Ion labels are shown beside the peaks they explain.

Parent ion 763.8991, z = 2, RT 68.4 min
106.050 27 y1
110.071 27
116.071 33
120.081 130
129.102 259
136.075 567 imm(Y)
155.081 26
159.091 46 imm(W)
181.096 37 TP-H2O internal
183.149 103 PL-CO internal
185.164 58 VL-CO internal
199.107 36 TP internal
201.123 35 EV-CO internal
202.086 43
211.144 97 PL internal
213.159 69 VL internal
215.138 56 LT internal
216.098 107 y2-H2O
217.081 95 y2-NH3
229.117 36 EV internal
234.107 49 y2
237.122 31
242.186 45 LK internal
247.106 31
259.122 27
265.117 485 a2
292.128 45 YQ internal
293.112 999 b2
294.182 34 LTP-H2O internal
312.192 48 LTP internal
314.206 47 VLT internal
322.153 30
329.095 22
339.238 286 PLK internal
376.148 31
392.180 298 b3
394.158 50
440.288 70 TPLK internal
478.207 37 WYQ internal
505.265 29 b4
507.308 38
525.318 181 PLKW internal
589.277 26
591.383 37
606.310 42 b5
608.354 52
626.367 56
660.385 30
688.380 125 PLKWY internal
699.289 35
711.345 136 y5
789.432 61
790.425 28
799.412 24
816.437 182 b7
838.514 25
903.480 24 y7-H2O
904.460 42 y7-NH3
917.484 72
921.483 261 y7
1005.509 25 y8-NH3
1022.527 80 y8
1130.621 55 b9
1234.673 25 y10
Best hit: YEVLTPLKWYQS (very strong, 99%)
Modifications: none
Elemental formula: C74H107N15O20
Share of listed intensity explained: 80%
Bond coverage: 8 of 11
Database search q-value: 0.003
Neutral mass: 1525.784 Da

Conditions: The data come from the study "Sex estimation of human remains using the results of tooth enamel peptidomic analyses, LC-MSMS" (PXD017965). Species of origin: Homo sapiens. The sample: material: tooth enamel (archaeological remains). Digestion protocol: none (no protease). Instrument of acquisition: Q Exactive.